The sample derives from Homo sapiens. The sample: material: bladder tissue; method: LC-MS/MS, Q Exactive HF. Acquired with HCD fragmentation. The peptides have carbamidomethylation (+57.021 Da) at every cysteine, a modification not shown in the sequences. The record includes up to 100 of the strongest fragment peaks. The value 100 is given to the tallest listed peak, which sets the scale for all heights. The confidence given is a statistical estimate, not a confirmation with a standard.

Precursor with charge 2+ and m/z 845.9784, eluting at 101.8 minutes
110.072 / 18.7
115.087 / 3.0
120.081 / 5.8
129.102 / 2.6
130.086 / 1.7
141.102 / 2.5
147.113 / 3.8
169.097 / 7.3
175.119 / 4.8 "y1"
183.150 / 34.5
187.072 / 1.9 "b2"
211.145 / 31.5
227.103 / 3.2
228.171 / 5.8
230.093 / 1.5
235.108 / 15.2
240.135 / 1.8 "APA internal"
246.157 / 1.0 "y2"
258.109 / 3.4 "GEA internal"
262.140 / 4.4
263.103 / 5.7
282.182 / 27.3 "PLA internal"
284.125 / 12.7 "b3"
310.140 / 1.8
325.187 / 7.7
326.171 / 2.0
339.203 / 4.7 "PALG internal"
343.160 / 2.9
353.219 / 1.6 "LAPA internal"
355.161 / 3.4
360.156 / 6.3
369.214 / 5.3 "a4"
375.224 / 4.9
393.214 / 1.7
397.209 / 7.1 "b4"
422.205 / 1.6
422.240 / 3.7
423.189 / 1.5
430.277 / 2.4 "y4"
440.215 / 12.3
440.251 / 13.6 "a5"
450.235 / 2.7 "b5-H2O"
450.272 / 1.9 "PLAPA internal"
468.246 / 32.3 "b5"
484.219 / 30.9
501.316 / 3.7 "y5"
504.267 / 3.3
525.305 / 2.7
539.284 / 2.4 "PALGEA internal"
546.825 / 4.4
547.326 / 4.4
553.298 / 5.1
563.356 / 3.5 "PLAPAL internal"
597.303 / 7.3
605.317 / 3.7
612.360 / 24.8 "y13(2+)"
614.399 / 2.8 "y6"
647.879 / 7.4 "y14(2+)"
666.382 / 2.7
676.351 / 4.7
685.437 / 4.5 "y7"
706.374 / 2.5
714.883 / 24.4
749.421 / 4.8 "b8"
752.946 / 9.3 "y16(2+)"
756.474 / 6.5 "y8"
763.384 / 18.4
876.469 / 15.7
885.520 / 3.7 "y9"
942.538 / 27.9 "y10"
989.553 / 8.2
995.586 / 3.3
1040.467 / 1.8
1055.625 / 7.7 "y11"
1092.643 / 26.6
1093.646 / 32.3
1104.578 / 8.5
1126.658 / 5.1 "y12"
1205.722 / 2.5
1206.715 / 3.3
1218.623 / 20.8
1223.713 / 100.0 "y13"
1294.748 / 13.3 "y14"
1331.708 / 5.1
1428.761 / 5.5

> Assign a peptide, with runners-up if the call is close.
GEPLAPALGEAALAALAR
Probability correct: 0.99

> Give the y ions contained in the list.
y1, y2, y4, y5, y6, y7, y8, y9, y10, y11, y12, y13, y14 and y16.